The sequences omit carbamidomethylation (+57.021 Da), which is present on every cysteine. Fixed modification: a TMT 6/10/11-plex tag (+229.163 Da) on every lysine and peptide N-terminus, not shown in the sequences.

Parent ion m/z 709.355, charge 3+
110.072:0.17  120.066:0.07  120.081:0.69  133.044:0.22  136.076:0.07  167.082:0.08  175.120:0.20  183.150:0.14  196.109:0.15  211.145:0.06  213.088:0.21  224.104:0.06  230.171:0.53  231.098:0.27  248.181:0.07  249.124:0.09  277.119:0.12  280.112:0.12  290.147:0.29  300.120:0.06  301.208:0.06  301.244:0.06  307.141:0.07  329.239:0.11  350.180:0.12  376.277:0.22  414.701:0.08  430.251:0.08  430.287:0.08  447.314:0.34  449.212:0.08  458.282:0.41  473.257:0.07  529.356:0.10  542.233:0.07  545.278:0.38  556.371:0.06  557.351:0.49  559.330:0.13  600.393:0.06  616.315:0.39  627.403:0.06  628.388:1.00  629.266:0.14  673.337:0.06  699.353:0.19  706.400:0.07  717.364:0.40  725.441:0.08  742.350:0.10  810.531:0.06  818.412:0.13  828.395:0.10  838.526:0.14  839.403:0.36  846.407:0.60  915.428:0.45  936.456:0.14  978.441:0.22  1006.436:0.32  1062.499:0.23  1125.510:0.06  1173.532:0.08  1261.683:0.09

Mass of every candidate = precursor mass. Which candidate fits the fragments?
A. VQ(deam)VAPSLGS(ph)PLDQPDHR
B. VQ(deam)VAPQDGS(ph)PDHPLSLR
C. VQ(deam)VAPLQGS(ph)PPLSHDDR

It is C, VQ(deam)VAPLQGS(ph)PPLSHDDR.

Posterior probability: 99%
Ion assignments: H immonium at 110.072, y1 at 175.120, whole tag at 230.171, y2 at 290.147, a1 at 301.244, b1 at 329.239, a2 at 430.287, b2 at 458.282, a3 at 529.356, y4 at 542.233, b3 at 557.351, a4 at 600.393, b4 at 628.388, y5 at 629.266, b5 at 725.441, y6 at 742.350, a6 at 810.531, b6 at 838.526, y7 at 839.403, y8 at 936.456, y10-H3PO4 at 1062.499